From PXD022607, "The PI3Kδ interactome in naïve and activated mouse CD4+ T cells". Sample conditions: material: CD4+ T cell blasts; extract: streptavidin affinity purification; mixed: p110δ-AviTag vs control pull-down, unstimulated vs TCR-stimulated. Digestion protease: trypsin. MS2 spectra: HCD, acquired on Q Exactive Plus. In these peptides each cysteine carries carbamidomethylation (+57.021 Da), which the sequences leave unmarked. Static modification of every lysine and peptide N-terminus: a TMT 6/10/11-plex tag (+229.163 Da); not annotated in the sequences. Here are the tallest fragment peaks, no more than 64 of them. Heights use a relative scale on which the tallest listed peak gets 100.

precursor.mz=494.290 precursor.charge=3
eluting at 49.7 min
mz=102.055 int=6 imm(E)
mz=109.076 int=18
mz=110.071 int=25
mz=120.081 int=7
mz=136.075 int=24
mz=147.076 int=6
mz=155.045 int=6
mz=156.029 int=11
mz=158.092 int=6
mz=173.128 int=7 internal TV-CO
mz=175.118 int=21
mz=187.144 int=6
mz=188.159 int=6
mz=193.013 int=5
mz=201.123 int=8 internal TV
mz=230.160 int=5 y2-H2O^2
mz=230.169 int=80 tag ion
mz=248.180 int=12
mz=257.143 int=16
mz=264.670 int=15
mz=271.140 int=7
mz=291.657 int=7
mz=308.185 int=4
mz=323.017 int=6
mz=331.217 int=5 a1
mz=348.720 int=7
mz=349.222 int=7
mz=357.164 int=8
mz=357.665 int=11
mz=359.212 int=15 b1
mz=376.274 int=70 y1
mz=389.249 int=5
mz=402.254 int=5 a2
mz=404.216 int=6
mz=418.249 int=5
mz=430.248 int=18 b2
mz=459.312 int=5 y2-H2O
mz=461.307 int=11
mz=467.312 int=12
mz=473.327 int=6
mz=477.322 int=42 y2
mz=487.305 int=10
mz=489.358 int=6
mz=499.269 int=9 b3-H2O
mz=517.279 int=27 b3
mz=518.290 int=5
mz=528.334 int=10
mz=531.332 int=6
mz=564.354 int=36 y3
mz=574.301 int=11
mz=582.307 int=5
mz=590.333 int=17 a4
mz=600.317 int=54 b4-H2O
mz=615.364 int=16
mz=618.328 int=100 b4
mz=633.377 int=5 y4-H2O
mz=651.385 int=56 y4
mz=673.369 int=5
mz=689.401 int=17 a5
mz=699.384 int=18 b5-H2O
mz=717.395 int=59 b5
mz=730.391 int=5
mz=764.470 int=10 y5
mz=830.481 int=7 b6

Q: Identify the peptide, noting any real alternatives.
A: EASTVLSSTK, high, 99%

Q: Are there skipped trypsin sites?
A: No missed cleavages.